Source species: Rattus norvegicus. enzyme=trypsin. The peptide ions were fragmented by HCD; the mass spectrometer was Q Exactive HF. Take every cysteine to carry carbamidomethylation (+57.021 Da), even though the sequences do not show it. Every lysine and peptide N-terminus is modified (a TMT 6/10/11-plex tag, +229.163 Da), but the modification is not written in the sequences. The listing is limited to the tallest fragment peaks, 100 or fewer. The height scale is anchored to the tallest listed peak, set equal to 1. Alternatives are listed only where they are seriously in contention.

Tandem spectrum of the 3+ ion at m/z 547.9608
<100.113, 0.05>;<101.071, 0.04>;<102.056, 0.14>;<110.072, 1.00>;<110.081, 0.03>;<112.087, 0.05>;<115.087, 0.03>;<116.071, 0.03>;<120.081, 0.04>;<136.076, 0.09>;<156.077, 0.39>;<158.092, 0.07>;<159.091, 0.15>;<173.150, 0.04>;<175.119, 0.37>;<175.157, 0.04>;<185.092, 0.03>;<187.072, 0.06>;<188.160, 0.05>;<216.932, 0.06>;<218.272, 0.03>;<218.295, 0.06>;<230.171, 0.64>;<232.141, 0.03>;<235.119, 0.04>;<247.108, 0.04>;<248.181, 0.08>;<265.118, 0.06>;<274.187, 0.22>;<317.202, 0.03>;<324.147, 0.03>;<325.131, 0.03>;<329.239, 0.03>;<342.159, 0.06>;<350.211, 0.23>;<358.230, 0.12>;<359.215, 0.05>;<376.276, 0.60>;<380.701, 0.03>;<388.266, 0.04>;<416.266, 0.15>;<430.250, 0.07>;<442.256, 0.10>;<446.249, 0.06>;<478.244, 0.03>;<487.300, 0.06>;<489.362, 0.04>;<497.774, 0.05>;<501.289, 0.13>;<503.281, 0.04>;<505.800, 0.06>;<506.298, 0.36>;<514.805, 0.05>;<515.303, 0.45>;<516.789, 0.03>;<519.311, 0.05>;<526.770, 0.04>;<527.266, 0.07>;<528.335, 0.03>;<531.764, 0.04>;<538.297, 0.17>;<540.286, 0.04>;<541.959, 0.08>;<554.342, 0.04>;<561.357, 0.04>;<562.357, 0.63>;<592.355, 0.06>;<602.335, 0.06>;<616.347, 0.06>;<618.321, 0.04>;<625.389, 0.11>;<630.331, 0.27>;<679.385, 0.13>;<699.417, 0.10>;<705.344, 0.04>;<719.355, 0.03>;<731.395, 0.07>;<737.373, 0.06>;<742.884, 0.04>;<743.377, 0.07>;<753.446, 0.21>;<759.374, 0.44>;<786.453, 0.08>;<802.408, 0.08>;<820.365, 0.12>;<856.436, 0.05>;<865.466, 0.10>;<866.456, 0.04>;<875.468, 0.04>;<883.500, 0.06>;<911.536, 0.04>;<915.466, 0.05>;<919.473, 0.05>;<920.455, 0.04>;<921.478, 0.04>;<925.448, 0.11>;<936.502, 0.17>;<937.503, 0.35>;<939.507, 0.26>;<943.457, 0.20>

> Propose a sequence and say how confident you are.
{"EAAEEPSHWK": "firm, 99%"}

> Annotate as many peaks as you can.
{"y1": 376.276, "y2": 562.357, "y3": 699.417, "y3 2+": 350.211, "y4": 786.453, "y5": 883.500, "y5 2+": 442.256, "b1": 359.215, "b2": 430.250, "b3": 501.289, "b4": 630.331, "b5": 759.374, "b6": 856.436, "b7": 943.457, "y6-H2O 2+": 497.774, "b7-H2O": 925.448, "b8-H2O 2+": 531.764, "a4": 602.335, "a7": 915.466, "p-H2O 3+": 541.959, "imm(E)": 102.056, "imm(H)": 110.072, "imm(W)": 159.091, "tag ion": 230.171}

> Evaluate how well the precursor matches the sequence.
Using the theoretical m/z of 547.9594, one obtains an error of +2.5 ppm.

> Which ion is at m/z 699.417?
At m/z 699.417: y3, corresponding to the last 3 residues (HWK), charge 1+.